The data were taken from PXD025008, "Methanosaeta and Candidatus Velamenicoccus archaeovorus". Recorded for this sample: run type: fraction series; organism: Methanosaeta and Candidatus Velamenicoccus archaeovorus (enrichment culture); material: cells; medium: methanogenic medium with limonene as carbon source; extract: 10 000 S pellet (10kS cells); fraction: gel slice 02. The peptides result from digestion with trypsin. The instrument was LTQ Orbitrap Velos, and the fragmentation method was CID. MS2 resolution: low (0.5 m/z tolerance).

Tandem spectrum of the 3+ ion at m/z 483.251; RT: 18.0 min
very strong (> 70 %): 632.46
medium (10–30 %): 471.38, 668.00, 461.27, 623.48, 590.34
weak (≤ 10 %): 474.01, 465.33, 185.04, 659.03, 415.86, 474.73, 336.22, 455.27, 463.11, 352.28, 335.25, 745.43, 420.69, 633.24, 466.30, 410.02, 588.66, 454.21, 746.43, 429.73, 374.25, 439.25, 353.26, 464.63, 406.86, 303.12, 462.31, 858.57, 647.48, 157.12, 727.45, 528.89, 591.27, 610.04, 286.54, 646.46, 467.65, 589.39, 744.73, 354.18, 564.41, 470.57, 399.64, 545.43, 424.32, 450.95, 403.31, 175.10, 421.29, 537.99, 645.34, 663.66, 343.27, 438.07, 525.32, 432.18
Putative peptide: LASSKEEIESAQR (99%)
Mods: none | Intensity explained: 54% | Neutral mass: 1446.731 Da
Ion assignments: 185.04 b2, 352.28 y6 2+, 374.25 y3, 429.73 b8 2+, 461.27 y4, 462.31 y4 13C, 590.34 y5, 591.27 y5 13C, 623.48 y11-H2O 2+, 632.46 y11 2+, 668.00 y12 2+, 745.43 b7